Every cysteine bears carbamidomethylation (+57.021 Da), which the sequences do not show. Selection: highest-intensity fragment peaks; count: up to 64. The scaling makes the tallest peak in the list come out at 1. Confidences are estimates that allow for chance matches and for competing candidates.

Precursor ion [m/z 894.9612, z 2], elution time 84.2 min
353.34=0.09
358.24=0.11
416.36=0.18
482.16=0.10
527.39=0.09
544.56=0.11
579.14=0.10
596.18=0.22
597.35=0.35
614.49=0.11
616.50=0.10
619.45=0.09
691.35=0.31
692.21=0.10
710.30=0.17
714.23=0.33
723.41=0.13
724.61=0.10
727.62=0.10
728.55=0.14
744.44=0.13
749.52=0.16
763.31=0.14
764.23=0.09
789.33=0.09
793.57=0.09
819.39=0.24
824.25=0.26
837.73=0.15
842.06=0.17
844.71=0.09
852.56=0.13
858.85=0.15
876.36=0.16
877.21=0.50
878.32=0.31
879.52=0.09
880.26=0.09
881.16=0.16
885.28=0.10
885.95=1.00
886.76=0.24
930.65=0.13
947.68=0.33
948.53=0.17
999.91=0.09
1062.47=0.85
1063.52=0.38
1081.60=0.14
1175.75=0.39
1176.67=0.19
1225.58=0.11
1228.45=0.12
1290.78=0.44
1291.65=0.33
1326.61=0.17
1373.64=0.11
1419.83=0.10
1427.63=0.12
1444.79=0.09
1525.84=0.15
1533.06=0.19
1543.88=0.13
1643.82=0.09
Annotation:
b3-NH3	353.34
y4	416.36
b4-NH3	482.16
y5-NH3	527.39
y5	544.56
b5-H2O	596.18
b5-NH3	597.35
b5	614.49
y6	691.35
y6 M+1	692.21
b6-NH3	710.30
b6	727.62
y7	819.39
parent-H2O(2+)	885.95
y8-NH3	930.65
y8	947.68
y8 M+1	948.53
y9	1062.47
y9 M+1	1063.52
b9-NH3	1081.60
y10	1175.75
y10 M+1	1176.67
y11	1290.78
y11 M+1	1291.65
b11	1373.64
y12	1419.83
b12-NH3	1427.63
b12	1444.79
b13-H2O	1525.84
y13	1533.06
b13	1543.88
y14-NH3	1643.82
Ranking: {"QQLEDLDQQFQAVVK": "99%"}
Matched intensity: 61%
Bonds covered: 12 of 14
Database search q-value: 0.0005
Protein match: Zinc transport system substrate-binding protein (HNR31_000658, A0A7W0BWV6)
Residues: 190-204
Taxon: Thermaerobacillus caldiproteolyticus
Observed mass: 1787.908 Da
Residues whose order the peaks leave open: V14-K15

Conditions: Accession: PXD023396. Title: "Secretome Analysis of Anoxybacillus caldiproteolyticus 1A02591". The sample is from Thermaerobacillus caldiproteolyticus. Conditions of this sample: strain: 1A02591; material: culture supernatant (secretome); medium: casein medium (0.3% casein, 0.2% yeast extract, artificial seawater, pH 7.5); time: 12 h growth at 55°C; extract: TCA/acetone precipitated proteins, trypsin digest; genome: JAEILW000000000. enzyme=trypsin. Mass spectrometer: LTQ Orbitrap Elite. Fragmentation method: CID. Expect fragment mass errors of up to 0.5 m/z.